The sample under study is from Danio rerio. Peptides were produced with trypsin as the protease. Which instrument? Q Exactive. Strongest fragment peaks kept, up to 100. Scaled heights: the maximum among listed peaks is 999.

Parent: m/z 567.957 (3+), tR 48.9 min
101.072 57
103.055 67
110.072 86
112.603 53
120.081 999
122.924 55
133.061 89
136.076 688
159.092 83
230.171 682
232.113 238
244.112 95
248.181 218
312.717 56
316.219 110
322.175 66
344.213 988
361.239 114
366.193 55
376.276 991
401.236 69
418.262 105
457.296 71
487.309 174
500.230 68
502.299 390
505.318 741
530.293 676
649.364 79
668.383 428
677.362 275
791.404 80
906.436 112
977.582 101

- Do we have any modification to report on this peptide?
  Yes, the peptide carries a TMT 6/10/11-plex tag on the N-terminus and a TMT 6/10/11-plex tag on K9.

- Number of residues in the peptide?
  It has 9 residues.

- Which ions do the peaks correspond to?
  376.276 y1, 505.318 y2, 668.383 y3, 344.213 b1, 530.293 b2, 677.362 b3, 791.404 b4, 906.436 b5, 487.309 y2-H2O, 316.219 a1, 502.299 a2, 649.364 a3, 101.072 Imm-Q, 120.081 Imm-F, 136.076 Imm-Y, 159.092 Imm-W, 230.171 whole tag

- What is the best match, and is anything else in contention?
  * (+229.16)-NWFNDQYEK(+229.16), secure, 99%

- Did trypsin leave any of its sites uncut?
  No missed sites.

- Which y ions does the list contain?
  y1, y2 and y3.

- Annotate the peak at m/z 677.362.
  m/z 677.362 is due to b3, that is, the first 3 residues (NWF), charge 1+.